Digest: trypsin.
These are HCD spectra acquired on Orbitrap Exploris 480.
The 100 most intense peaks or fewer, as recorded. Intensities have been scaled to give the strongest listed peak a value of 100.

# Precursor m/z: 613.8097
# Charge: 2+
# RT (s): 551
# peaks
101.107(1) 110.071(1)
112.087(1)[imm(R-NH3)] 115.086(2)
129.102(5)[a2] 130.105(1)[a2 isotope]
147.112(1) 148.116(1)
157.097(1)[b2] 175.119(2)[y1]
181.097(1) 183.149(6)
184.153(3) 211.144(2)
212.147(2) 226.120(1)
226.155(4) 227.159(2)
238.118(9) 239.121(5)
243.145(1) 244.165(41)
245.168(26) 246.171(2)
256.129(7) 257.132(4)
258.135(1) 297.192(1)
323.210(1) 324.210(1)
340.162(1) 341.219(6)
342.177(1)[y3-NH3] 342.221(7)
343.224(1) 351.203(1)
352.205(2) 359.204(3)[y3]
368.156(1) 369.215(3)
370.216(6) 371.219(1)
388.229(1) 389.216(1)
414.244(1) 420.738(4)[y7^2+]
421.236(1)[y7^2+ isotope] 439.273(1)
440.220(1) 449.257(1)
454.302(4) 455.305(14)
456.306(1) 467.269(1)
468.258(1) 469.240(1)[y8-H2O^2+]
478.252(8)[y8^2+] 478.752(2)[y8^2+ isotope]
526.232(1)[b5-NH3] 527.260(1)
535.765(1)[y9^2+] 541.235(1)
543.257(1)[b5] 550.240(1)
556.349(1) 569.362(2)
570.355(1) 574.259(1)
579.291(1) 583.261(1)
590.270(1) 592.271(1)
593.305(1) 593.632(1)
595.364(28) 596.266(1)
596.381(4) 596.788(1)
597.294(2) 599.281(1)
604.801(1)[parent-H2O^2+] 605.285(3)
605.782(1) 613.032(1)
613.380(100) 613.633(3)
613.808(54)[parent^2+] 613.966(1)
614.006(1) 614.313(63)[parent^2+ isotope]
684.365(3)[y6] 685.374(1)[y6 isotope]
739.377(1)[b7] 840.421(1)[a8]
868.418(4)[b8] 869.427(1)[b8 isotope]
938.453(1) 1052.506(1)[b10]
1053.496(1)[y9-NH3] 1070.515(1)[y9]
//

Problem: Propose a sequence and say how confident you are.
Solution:
#1 GVDDRPVEPSR (0.99)

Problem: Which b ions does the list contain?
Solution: b2, b5, b7, b8 and b10.

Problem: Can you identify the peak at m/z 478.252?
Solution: The ion observed at m/z 478.252 is y8^2+. It represents the last 8 residues (DRPVEPSR), charge 2+.

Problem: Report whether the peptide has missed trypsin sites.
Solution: Zero.

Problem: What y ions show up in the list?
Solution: y1, y3, y6, y7, y8 and y9.